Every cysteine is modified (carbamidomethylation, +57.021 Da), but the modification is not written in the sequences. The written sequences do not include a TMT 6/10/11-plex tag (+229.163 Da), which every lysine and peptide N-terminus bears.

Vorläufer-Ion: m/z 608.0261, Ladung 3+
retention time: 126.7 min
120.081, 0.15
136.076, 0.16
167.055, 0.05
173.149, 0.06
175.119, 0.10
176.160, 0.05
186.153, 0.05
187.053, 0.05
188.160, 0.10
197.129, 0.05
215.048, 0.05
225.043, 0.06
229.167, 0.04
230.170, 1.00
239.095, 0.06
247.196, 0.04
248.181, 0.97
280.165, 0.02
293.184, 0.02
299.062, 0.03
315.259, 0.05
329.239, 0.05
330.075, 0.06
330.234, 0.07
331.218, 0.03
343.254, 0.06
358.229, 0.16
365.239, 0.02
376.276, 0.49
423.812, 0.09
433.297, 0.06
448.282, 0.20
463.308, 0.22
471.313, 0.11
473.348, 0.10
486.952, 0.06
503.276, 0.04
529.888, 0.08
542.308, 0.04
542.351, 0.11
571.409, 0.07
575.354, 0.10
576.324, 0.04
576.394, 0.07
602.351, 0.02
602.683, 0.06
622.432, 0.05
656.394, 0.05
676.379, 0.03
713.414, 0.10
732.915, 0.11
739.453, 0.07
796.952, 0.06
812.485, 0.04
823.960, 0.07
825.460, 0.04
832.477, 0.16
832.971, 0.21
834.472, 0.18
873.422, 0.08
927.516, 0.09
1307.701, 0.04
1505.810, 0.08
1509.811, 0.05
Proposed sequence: QLANGVDRYISK
Est. probability: 99%
Modifications: only the fixed ones
Elemental formula: C75[13C]8H138N20[15N]2O23
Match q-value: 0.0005
Taxon: Homo sapiens
Matched peaks: [(230.170, "cleaved tag"), (376.276, "y(1)"), (463.308, "y(2)"), (448.282, "y(5)++"), (358.229, "b(1)"), (136.076, "imm Y"), (471.313, "b(2)"), (732.915, "y(11)++"), (542.351, "b(3)"), (713.414, "b(5)"), (927.516, "b(7)"), (576.394, "y(3)"), (330.234, "a(1)"), (739.453, "y(4)"), (656.394, "b(4)"), (542.308, "b(8)++"), (812.485, "b(6)"), (676.379, "y(10)++"), (602.351, "precursor-NH3+++")]

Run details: The analysed material came from Homo sapiens. Sample conditions: material: lung tissue; clinical group: never-smoker lung adenocarcinoma without EGFR or ALK alteration; extract: tryptic peptides, high-pH reversed-phase fraction, global proteome; fraction: 1. Cleavage enzyme: trypsin. Setup: Q Exactive, HCD.